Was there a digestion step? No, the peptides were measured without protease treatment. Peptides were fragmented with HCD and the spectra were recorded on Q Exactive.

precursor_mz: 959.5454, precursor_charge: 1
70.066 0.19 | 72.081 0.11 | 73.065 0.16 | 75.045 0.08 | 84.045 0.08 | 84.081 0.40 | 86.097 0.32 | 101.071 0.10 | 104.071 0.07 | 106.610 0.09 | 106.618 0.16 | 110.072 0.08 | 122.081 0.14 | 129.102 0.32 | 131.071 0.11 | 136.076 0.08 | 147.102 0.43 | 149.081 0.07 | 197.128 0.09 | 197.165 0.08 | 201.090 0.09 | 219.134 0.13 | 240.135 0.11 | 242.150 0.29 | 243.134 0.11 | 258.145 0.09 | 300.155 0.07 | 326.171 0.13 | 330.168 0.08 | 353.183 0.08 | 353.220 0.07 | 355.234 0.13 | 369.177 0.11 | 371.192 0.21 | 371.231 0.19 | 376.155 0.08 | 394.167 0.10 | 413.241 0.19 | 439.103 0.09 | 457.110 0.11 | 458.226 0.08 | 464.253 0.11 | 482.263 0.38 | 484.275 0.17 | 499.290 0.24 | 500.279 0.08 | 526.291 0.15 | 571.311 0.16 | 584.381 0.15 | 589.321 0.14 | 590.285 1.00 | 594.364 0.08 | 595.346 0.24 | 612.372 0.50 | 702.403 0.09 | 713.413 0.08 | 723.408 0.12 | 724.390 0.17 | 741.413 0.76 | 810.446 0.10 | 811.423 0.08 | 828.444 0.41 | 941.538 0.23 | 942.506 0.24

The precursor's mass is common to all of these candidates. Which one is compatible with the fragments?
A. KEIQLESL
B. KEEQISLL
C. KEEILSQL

Option A.

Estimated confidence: 99%
Fragment matches:
imm(E-H2O)	84.045
imm(K-NH3)	84.081
imm(L/I)	86.097
imm(Q)	101.071
y2	219.134
int. IQ	242.150
int. EI	243.134
b2	258.145
y3-H2O	330.168
int. EIQ-H2O	353.183
int. IQL	355.234
int. EIQ	371.192
b3	371.231
int. QLES	458.226
b4-NH3	482.263
int. EIQL	484.275
b4	499.290
y5-H2O	571.311
a5	584.381
y5	589.321
b5-H2O	594.364
b5-NH3	595.346
b5	612.372
y6	702.403
b6-H2O	723.408
b6-NH3	724.390
b6	741.413
b7-H2O	810.446
b7-NH3	811.423
b7	828.444
precursor-H2O	941.538
precursor-NH3	942.506